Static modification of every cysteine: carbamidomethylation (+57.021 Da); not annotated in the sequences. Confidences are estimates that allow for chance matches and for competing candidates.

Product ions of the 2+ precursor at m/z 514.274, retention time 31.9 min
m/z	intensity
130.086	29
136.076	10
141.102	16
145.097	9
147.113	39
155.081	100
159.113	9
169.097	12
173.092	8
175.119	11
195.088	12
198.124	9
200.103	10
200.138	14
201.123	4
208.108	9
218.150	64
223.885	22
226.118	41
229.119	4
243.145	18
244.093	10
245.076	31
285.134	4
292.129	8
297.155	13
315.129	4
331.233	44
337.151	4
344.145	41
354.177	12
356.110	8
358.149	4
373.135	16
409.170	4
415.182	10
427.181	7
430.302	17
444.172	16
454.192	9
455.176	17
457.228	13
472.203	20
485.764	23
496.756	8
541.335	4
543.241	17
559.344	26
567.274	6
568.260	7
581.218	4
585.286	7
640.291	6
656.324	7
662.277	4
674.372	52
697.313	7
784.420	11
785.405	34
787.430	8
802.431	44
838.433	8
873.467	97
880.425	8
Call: GPAQDEVIAK (99%)
Elemental formula: C44H74N12O16
Bonds covered: 9 of 9
Protein: Protein translocase subunit SecA (KK1_003897, A0A151SSB4)
Protein's organism: Cajanus cajan
Residues the ladder does not order: none
Ion assignments:
y(1)-NH3: 130.086
internal-PA-CO: 141.102
y(1): 147.113
b(2): 155.081
internal-PA: 169.097
a(3): 198.124
internal-AQ: 200.103
y(2)-H2O: 200.138
y(2)-NH3: 201.123
b(3)-H2O: 208.108
y(2): 218.150
b(3): 226.118
internal-EV: 229.119
internal-QD: 244.093
internal-DE: 245.076
internal-PAQ: 297.155
internal-AQD: 315.129
y(3): 331.233
b(4)-NH3: 337.151
internal-DEV: 344.145
b(4): 354.177
internal-QDE: 373.135
y(4): 430.302
internal-AQDE: 444.172
internal-DEVI: 457.228
internal-QDEV: 472.203
y(9)++: 485.764
y(5)-H2O: 541.335
y(5): 559.344
b(6)-NH3: 581.218
internal-PAQDEV: 640.291
y(6): 674.372
b(7): 697.313
y(7)-H2O: 784.420
y(7)-NH3: 785.405
y(7): 802.431
y(8): 873.467

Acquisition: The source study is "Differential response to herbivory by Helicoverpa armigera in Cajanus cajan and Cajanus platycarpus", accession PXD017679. The material is from Cajanus cajan. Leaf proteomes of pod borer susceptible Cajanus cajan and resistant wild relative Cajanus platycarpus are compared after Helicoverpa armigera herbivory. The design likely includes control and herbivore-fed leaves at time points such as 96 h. Conditions of this sample: material: leaf. The peptides result from digestion with trypsin. Run on Q Exactive HF.